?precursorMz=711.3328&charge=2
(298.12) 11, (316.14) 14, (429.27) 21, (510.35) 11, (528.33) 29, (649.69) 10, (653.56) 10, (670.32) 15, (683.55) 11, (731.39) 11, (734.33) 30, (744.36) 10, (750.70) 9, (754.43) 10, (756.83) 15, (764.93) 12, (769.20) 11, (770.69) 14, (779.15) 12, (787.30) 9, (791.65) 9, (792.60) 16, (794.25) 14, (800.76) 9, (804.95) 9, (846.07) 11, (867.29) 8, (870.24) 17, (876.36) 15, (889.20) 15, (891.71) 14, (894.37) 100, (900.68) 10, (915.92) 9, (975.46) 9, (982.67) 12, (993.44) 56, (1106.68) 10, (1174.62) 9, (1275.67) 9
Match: DSIIVC(+57.02)GGDGSLTGA (prob. 90%)
Chemical formula: C57H96N16O24S
Mass error: +0.4 ppm
Backbone bonds with an ion: 6 of 14
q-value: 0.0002
From protein: ATP-dependent 6-phosphofructokinase (pfk1, O42938)
Organism: Schizosaccharomyces pombe
Observed mass: 1420.651 Da
Peaks accounted for: {"y9": 734.33, "y10": 894.37, "y11": 993.44, "b3": 316.14, "b4": 429.27, "b5": 528.33, "b12": 1174.62, "b13": 1275.67, "y10-H2O": 876.36, "y11-H2O": 975.46, "b3-H2O": 298.12, "b5-H2O": 510.35, "b6-H2O": 670.32}

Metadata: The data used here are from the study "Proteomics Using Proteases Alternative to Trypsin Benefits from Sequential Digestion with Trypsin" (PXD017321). Origin (species): Schizosaccharomyces pombe OY26. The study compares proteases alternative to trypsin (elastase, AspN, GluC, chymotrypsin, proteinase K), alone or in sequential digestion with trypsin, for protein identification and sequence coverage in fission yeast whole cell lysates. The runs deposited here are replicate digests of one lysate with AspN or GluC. Sample details: strain: oy26; material: whole cell lysate; extract: in-gel digest with AspN. The protease here was Asp-N. Setup: LTQ Orbitrap Elite, CID. The fragment scans are low resolution (about ±0.5 m/z).